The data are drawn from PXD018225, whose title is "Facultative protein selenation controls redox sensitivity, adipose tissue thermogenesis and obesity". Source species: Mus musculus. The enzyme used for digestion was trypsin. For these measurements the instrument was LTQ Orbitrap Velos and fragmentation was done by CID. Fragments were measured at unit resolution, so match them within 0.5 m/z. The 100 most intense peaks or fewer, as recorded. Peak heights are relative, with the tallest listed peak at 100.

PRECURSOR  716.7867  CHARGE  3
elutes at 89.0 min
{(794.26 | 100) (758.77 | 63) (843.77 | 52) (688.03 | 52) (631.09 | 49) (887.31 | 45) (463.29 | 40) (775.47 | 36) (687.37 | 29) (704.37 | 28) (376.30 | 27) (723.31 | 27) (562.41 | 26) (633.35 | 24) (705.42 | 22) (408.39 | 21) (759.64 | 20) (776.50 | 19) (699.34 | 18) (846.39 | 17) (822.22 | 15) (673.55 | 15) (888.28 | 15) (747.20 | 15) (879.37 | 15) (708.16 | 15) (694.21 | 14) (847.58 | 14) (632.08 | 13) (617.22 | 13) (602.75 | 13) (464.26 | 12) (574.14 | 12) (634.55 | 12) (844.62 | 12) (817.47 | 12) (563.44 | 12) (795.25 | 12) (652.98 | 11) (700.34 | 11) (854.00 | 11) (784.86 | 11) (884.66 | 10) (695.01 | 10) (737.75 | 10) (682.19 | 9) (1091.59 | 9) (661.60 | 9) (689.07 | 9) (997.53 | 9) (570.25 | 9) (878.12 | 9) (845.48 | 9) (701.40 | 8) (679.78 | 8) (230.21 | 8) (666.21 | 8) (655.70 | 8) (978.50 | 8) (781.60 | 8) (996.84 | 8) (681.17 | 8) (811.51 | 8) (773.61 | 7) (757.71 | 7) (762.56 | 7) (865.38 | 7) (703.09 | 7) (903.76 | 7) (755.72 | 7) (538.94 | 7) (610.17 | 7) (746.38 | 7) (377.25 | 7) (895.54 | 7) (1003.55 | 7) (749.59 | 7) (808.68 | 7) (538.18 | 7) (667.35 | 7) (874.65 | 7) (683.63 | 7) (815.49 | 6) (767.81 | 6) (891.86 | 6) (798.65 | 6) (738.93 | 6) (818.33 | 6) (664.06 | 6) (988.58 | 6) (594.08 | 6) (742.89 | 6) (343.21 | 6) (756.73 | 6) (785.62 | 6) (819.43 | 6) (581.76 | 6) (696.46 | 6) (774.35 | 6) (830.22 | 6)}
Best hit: [+229.1629]-LK[+229.1629]DFLAGGIAAAVSK[+229.1629]
Confidence in the match: 0.99
Elemental formula: C91[13C]12H173N20[15N]3O25; Precursor error: +4.5 ppm; Source protein: ADP/ATP translocase 1 (Slc25a4, P48962); Position in protein: 9-23; Cleavage: one end was not made by the enzyme; Residues whose order the peaks leave open: K2-D3, F4-A6
Peaks accounted for: 794.26 (b12(2+)), 758.77 (b11(2+)), 843.77 (b13(2+)), 631.09 (b8(2+)), 887.31 (b14(2+)), 463.29 (y2), 775.47 (y6), 687.37 (b9(2+) or y5-17), 704.37 (y5), 376.30 (y1), 562.41 (y3), 633.35 (y4), 408.39 (b3(2+)), 776.50 (y6 iso1), 602.75 (y14(3+) or b7(2+)), 464.26 (y2 iso1), 574.14 (b6(2+)), 634.55 (y4 iso1), 563.44 (y3 iso1), 878.12 (b14-18(2+)), 903.76 (y14(2+)), 377.25 (y1 iso1), 815.49 (b3), 343.21 (b1)